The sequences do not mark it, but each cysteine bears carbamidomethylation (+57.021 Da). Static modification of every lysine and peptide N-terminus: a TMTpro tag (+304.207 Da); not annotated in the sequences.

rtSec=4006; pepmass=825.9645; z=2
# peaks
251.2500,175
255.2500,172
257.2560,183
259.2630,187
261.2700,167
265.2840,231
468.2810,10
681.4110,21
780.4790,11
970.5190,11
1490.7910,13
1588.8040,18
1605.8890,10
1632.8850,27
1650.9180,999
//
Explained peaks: 468.2810 is b1; 681.4110 is y3; 780.4790 is y4; 970.5190 is b6; 1650.9180 is precursor
Peptide: YSSTQVTEK
How sure: 0.90
Modified residues: only the fixed ones
Molecular formula: C60[13C]14H121N13[15N]4O24
Mass error: +1.4 ppm
Species: Cricetulus griseus
Order not shown by the fragments: S2-Q5, T7-K9

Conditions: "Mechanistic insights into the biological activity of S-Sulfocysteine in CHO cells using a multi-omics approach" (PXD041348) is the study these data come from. Derived from Cricetulus griseus. Experimental condition: run type: fraction series; strain: CHO-K1 GS; material: cells; extract: tryptic peptides, high pH reversed-phase fraction; fraction: fraction 2. The proteins underwent trypsin digestion. Note that the instrument was timsTOF Pro.